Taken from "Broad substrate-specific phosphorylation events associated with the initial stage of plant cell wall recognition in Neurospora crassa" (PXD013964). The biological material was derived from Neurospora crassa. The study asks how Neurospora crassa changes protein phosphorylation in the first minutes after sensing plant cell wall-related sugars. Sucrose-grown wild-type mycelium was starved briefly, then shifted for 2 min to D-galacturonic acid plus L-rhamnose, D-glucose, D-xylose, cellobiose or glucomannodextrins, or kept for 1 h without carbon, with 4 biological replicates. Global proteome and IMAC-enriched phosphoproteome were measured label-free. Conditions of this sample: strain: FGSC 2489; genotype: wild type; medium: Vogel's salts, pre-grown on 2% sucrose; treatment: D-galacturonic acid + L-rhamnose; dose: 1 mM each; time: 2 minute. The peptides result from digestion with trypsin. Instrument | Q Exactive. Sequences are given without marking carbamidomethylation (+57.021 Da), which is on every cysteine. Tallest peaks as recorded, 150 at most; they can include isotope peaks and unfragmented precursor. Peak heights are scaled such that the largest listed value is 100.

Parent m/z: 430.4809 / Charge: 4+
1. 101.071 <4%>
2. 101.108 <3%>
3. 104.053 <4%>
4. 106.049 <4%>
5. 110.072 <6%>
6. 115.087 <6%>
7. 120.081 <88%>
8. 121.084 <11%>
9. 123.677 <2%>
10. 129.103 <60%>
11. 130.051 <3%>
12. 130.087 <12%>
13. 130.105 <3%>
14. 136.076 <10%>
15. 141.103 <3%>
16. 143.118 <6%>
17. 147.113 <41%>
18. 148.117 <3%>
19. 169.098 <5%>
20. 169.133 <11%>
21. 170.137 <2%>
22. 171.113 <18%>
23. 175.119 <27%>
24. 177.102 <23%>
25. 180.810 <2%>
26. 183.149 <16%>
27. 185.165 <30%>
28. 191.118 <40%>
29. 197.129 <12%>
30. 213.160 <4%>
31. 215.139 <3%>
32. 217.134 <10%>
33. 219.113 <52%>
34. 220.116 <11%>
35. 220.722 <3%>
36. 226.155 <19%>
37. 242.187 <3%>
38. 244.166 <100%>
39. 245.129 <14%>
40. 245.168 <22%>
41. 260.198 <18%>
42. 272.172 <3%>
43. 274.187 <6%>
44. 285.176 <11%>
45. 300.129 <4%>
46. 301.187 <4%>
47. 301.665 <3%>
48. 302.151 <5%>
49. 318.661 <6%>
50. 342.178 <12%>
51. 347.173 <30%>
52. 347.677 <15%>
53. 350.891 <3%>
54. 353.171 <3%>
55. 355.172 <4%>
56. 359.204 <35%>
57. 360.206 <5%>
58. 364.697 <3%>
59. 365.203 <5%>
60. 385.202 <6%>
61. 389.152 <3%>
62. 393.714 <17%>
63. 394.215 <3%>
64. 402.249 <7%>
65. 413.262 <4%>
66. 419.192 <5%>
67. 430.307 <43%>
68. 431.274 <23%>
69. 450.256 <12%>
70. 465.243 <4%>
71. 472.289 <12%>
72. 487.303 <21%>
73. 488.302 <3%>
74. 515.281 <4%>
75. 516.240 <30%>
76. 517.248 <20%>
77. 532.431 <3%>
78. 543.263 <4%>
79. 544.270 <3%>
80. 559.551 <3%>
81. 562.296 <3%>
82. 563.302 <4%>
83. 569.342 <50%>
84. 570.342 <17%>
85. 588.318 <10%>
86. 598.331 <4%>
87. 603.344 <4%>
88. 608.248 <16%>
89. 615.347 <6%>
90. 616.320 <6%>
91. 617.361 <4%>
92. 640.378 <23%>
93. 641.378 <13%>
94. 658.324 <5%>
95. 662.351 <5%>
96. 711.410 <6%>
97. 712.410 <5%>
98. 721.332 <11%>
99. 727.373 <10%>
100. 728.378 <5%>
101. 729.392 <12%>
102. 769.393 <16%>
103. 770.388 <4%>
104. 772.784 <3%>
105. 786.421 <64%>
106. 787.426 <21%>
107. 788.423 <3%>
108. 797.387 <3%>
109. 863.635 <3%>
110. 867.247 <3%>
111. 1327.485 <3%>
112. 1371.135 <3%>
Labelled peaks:
  147.113 y1
  244.166 y2
  487.303 y4
  729.392 y6
  365.203 y6²⁺
  786.421 y7
  393.714 y7²⁺
  450.256 y8²⁺
  608.248 b5
  721.332 b6
  129.103 y1-H2O
  130.087 y1-NH3
  226.155 y2-H2O
  598.331 y5-NH3
  769.393 y7-NH3
  385.202 y7-NH3²⁺
  177.102 a2
  300.129 int. GNQ
  101.071 Q immonium
  101.108 K immonium
  120.081 F immonium
  121.084 F immonium isotope
  130.105 y1-H2O isotope
  148.117 y1 isotope
  245.168 y2 isotope
  394.215 y7²⁺ isotope
  488.302 y4 isotope
  787.426 y7 isotope
  788.423 y7 2nd isotope
Suggested sequence: GFKDCLVIGNQSRPK
Confidence in the match: 99%
Also possible: nothing close
PTMs: only the fixed ones
Molecular formula: C74H123N23O22S
Calculated monoisotopic mass: 1717.8934 Da
Precursor mass error: +0.7 ppm
Explained intensity: 42%
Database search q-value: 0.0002
Observed mass: 1717.894 Da
Order not fixed by the main ion series: G1-C5, N10-Q11, S12-R13